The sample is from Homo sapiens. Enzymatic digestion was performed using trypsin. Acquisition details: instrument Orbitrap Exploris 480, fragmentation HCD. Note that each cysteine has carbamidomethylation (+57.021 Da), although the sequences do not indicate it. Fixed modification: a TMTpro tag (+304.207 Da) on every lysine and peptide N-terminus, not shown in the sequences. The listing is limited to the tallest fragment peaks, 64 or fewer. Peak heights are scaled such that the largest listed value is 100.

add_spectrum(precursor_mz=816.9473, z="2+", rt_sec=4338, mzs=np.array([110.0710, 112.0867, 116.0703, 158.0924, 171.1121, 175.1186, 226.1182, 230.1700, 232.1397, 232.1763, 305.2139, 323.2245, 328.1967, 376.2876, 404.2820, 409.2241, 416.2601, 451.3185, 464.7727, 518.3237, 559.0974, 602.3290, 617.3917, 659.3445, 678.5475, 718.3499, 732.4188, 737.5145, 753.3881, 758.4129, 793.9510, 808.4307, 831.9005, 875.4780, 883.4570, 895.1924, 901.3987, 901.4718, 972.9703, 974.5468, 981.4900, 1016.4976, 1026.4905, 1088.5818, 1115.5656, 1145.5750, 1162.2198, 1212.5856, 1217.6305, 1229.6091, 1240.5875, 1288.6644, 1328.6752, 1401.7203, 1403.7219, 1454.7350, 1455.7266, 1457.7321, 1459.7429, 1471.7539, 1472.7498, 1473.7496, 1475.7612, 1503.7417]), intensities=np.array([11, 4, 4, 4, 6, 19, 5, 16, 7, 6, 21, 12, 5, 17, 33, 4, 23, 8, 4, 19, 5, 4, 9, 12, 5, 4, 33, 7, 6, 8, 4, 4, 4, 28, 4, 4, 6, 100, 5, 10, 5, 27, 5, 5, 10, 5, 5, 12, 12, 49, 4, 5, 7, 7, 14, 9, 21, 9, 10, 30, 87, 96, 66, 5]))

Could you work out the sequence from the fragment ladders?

The precursor is at m/z 816.9473, its charge is 2+, and its neutral mass is 1631.880 Da.

With water plus a proton (19.018) as the starting point, the y ladder from the C-terminus reads:
y1 175.1186: +156.1008 = R
y2 232.1397: +57.0211 = G
y4 416.2601: +184.1204 = a gap (could be A + L/I, in either order)
y ion 602.3290: +186.0689 = a gap (could be W, or A + D, or E + G, in either order)
y ion 659.3445: +57.0155 = G
y ion 758.4129: +99.0684 = V
y ion 901.4718: +143.0589 = E(+14.02)
y ion 1016.4976: +115.0258 = D
y ion 1115.5656: +99.0680 = V
y ion 1229.6091: +114.0435 = N
Subtracting the last y ion from MH+: 403.28 = V with the terminal +304.21

b ladder, read from the N-terminal end, beginning with a proton (1.007):
b1 404.2820: +403.2747 = V with the terminal +304.21
b2 518.3237: +114.0417 = N
b3 617.3917: +99.0680 = V
b4 732.4188: +115.0271 = D
b5 875.4780: +143.0592 = E(+14.02)
b6 974.5468: +99.0688 = V
b ion 1088.5818: +114.0350 = a mass that would fit N, or G + G
b ion 1217.6305: +129.0487 = E
b ion 1288.6644: +71.0339 = A
Remaining mass between the last b ion and MH+ - H2O: 326.21 = a gap (residues unknown)

The complement of y 602.3290 lies 57.02 from b 1088.5818: G
The complement of y 232.1397 lies 113.09 from b 1288.6644: L/I

This spectrum was matched to VNVDE[+14.0157]VGGEALGR, which has a computed mass of 1631.880 Da. The masses do not tell L from I, so that choice is not read from the ladders.

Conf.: 0.90
Marked peaks: 112.0867 = immonium R-NH3, 158.0924 = y1-NH3, 171.1121 = internal LG, 175.1186 = y1, 232.1397 = y2, 305.2139 = cleaved tag, 328.1967 = y3-NH3, 376.2876 = a1, 404.2820 = b1, 416.2601 = y4, 518.3237 = b2, 602.3290 = y6, 617.3917 = b3, 659.3445 = y7, 732.4188 = b4, 758.4129 = y8, 808.4307 = precursor-NH3^2, 875.4780 = b5, 883.4570 = y9-H2O, 901.4718 = y9, 974.5468 = b6, 1016.4976 = y10, 1088.5818 = b8, 1115.5656 = y11, 1212.5856 = y12-NH3, 1217.6305 = b9, 1229.6091 = y12, 1288.6644 = b10